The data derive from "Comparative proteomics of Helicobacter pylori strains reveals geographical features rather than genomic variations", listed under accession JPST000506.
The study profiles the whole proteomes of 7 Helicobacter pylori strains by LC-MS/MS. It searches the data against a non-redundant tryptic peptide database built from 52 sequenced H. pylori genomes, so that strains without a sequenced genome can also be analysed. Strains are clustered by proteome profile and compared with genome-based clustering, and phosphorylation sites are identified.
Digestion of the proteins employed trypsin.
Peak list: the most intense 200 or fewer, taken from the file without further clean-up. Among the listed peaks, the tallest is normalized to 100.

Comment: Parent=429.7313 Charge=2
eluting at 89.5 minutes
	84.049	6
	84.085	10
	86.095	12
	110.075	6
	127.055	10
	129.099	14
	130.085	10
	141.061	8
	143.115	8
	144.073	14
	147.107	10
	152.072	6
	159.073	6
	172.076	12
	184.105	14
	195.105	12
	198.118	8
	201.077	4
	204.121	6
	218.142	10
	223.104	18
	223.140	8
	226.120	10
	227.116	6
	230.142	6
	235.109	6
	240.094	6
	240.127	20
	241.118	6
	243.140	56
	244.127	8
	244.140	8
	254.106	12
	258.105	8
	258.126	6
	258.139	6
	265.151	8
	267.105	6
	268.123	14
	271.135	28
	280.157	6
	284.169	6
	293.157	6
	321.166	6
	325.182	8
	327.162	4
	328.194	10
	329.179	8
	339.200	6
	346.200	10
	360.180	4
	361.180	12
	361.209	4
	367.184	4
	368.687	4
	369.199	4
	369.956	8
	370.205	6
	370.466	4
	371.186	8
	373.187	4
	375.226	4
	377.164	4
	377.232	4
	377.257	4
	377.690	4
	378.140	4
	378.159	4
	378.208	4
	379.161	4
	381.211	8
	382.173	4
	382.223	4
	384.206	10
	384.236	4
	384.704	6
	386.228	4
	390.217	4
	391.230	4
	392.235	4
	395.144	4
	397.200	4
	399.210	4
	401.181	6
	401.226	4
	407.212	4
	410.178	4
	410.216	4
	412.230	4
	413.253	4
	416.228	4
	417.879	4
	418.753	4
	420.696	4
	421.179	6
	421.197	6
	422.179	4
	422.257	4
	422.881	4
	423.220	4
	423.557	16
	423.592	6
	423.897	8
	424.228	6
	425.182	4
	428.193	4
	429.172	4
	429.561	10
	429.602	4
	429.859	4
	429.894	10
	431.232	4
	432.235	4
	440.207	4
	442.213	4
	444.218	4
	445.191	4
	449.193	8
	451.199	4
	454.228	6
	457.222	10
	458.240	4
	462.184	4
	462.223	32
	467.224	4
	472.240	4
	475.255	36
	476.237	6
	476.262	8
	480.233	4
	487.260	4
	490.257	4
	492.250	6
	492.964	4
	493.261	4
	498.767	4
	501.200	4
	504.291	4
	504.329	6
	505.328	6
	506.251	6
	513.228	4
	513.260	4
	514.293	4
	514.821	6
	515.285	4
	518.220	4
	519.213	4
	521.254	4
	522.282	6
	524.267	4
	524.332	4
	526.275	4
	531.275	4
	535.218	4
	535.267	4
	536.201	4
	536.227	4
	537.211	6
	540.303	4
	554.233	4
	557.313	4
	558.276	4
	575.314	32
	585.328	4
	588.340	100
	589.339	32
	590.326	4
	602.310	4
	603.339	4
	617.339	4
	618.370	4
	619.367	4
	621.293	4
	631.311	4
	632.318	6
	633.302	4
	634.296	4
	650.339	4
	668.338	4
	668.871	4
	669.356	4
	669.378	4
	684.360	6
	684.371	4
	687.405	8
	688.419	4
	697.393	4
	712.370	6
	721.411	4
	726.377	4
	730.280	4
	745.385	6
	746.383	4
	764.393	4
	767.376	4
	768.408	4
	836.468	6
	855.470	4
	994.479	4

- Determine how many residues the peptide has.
  7 residues in total.

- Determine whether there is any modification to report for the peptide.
  Yes, the peptide bears carbamidomethylation on the N-terminus.

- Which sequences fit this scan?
  #1 (cam)-NVIEQAK (fairly confident)

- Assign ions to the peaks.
  86.10,imm(L/I)
130.09,y(1)-NH3
144.07,a(1)
147.11,y(1)
172.08,b(1)
218.14,y(2)
243.14,a(2)
244.14,a(2) isotope
254.11,b(2)-NH3
271.14,b(2)
328.19,y(3)-H2O
329.18,y(3)-NH3
346.20,y(3)
367.18,b(3)-NH3
384.24,b(3)
457.22,y(4)-H2O
458.24,y(4)-NH3
475.26,y(4)
476.26,y(4) isotope
513.26,b(4)
588.34,y(5)
589.34,y(5) isotope
669.38,y(6)-H2O
684.37,a(6)
687.41,y(6)
688.42,y(6) isotope
712.37,b(6)

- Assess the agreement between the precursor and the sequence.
  From the calculated m/z, 429.7376, an error of -14.7 ppm follows.